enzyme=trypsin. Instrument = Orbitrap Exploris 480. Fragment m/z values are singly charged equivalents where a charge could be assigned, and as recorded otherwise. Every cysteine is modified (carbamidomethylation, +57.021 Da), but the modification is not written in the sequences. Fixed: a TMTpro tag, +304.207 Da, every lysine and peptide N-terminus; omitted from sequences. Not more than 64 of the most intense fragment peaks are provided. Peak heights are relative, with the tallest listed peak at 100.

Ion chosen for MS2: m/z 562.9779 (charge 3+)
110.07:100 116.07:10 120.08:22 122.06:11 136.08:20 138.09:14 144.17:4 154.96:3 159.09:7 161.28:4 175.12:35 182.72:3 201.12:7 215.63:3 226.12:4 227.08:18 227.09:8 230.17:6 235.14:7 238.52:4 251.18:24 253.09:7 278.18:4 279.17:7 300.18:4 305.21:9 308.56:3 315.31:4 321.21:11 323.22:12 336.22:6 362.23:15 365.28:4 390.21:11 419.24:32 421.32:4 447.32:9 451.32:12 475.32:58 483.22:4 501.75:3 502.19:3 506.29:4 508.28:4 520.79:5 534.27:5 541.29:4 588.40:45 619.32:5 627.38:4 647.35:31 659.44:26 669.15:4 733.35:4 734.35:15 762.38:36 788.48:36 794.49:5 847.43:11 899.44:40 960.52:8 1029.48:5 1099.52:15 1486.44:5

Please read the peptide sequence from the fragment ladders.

Precursor (3+) at m/z 562.9779: neutral mass 1685.912 Da.

Stepping through the y ions from the C-terminus, beginning from water plus a proton (19.018):
y1 175.12: +156.10 = R
y3 419.24: +244.12 = a gap, perhaps F + P, or L/I + M
y4 534.27: +115.03 = D
y5 647.35: +113.08 = L/I
y6 762.38: +115.03 = D
y7 899.44: +137.06 = H
y9 1099.52: +200.08 = a gap, perhaps A + E
How far from the last y ion to MH+? 587.40 = unidentified residues

Here is the b series, read from the N-terminus and starting from a proton (1.007):
b1 362.23: +361.22 = G with the terminal +304.21
b2 475.32: +113.09 = L/I
b3 588.40: +113.08 = L/I
b4 659.44: +71.04 = A
b5 788.48: +129.04 = E

Putting the steps together: GLLAEHDLD{244.12}R. This is not a full sequence. L = Leu or Ile.

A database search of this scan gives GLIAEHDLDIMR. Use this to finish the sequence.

244.12 Da is IM, whose residues add up to 244.125.
The peptide's calculated mass is 1685.910 Da.

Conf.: firm
Explained peaks: 175.12 = y1 | 419.24 = y3 | 534.27 = y4 | 647.35 = y5 | 762.38 = y6 | 899.44 = y7 | 1099.52 = y9 | 362.23 = b1 | 475.32 = b2 | 588.40 = b3 | 659.44 = b4 | 788.48 = b5 | 520.79 = b7(2+) | 447.32 = a2 | 253.09 = int(HD) | 110.07 = immonium H | 305.21 = intact tag